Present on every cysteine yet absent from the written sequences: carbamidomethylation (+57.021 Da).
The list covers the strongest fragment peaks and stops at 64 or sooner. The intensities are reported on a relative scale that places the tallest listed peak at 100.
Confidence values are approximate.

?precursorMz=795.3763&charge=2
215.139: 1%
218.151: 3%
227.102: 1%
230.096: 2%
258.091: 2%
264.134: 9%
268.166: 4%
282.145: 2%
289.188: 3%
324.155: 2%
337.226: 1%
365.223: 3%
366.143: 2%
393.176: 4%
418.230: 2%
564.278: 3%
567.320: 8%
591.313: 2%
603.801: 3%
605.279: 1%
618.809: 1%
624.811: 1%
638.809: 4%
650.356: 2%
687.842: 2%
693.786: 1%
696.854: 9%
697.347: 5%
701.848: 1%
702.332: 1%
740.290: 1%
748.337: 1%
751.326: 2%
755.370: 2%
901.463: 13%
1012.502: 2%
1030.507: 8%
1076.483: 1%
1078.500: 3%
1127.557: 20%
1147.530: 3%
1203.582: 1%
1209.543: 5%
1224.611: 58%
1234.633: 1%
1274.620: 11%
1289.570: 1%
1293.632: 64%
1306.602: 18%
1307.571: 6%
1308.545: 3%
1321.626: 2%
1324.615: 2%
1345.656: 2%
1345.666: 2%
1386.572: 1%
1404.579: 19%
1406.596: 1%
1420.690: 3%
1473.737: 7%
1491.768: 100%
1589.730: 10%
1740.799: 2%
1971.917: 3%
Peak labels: y12-H3PO4 = 1293.632 | y11 = 1224.611 | y10 = 1127.557 | y8 = 901.463 | b12-H3PO4 = 1274.620 | y13-H3PO4++ = 696.854 | y9 = 1030.507 | b3-H3PO4 = 268.166 | y10++ = 564.278 | y11-H2O++ = 603.801 | y3 = 289.188 | y2 = 218.151 | b6-H3PO4 = 591.313 | y9-H2O = 1012.502 | b3 = 366.143 | int(PPE) = 324.155 | y4 = 418.230 | b13-H3PO4 = 1345.666 | b11-H3PO4 = 1203.582 | int(PE) = 227.102
Best hit: VVS(ph)PPEPEKEEAAK, very strong
Modifications: phosphorylation on S3; Molecular formula: C66H109N16O27P; Calculated mass: 1588.7386 Da; Matched intensity: 46%; Cleavages seen: 7 of 13; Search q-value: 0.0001; Species: Homo sapiens

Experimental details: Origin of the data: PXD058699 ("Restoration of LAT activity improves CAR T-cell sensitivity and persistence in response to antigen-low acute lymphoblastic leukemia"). Source species: Homo sapiens. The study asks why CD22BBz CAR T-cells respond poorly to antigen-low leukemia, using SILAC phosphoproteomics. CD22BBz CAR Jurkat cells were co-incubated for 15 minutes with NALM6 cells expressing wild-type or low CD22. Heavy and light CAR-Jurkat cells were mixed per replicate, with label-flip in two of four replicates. Protein digestion was performed with trypsin. The peptides were measured on Q Exactive HF-X. Fragments with a clear isotope pattern were recalculated as singly charged ions.